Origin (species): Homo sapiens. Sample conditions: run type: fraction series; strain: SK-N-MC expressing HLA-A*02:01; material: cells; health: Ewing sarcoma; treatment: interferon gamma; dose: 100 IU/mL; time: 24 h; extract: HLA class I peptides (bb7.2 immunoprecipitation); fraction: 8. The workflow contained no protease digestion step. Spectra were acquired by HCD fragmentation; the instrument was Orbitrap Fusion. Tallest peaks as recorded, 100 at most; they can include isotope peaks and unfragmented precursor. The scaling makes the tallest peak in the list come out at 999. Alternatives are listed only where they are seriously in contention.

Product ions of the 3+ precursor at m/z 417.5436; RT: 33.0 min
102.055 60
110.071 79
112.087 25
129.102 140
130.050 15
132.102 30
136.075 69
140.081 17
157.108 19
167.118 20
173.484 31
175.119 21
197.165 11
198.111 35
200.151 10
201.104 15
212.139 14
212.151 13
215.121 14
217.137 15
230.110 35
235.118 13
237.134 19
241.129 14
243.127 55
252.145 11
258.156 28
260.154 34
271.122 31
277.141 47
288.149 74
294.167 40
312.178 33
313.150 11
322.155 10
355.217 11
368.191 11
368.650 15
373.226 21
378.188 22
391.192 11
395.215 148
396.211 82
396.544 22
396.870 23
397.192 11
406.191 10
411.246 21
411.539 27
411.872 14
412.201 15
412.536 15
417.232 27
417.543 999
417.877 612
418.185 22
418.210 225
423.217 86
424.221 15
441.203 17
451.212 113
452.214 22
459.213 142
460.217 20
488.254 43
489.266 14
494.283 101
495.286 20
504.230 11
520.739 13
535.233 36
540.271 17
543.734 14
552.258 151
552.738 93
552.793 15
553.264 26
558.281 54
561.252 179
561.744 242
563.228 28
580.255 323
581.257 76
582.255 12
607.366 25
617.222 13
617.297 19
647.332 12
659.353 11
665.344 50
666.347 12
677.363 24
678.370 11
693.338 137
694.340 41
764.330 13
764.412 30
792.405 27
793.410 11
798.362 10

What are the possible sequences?
RMYELVHRM[+15.9949], 0.99

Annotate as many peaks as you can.
417.543,prec 3+
417.877,prec 3+ M+1
580.255,b4
418.210,prec 3+ M+2
552.258,a4
395.215,y3-CH4SO
459.213,y3
693.338,b5
451.212,b3
494.283,y4-CH4SO
423.217,a3
396.211,prec-CH4SO 3+
110.071,imm. H
581.257,b4 M+1
288.149,b2
136.075,imm. Y
102.055,imm. E
558.281,y4
665.344,a5
694.340,b5 M+1
230.110,y3 2+
198.111,y3-CH4SO 2+
260.154,a2
271.122,b2-NH3
764.412,a6
563.228,b4-NH3
258.156,y2-CH4SO
792.405,b6
411.539,prec-H2O 3+
553.264,a4 M+1
607.366,y5-CH4SO
112.087,imm. R-NH3
396.544,prec-CH4SO 3+ M+1
452.214,b3 M+1
495.286,y4-CH4SO M+1
460.217,y3 M+1
441.203,y3-H2O
540.271,y4-H2O
424.221,a3 M+1
411.872,prec-H2O 3+ M+1
666.347,a5 M+1
582.255,b4 M+2
793.410,b6 M+1
322.155,y2

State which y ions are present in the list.
y2, y3 and y4.

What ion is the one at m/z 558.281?
Identity of m/z 558.281: y4 - the last 4 residues (VHRM), charge 1+.